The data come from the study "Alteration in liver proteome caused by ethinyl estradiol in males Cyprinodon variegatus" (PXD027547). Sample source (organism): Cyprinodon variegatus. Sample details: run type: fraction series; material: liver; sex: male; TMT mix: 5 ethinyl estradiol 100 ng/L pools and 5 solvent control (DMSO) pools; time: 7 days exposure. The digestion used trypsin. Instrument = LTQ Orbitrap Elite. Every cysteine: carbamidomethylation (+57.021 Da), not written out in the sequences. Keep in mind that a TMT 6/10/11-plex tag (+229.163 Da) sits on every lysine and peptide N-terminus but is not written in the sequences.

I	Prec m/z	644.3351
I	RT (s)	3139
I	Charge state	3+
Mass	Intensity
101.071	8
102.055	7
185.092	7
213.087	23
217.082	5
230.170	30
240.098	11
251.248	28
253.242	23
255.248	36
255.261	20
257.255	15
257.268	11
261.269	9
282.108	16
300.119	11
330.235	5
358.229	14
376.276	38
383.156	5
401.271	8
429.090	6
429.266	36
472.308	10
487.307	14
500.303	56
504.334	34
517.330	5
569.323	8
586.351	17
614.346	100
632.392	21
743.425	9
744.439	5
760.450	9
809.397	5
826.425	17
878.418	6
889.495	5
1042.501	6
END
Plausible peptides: {"GAAANPDSEEQQQK": 0.99}
Elemental formula: C74[13C]8H133N21[15N]2O30
Calculated monoisotopic mass: 1929.9798 Da
Mass error: +1.9 ppm
Protein match: Talin 1 (A0A3Q2DFV7)
Protein positions: 801-814
Precursor neutral mass: 1929.983 Da
Order not fixed by the main ion series: G1-A2, P6-D7, S8-E9
Annotated peaks:
ion	m/z
Imm-Q	101.071
Imm-E	102.055
internal PD-CO	185.092
internal PD	213.087
internal SE	217.082
intact tag	230.170
internal PDS-H2O	282.108
internal PDS	300.119
a2	330.235
b2	358.229
y1	376.276
a3	401.271
b3	429.266
a4	472.308
y2-NH3	487.307
b4	500.303
y2	504.334
a5	586.351
b5	614.346
y3	632.392
y4-NH3	743.425
y4	760.450
b7-NH3	809.397
b7	826.425
y5	889.495
b9	1042.501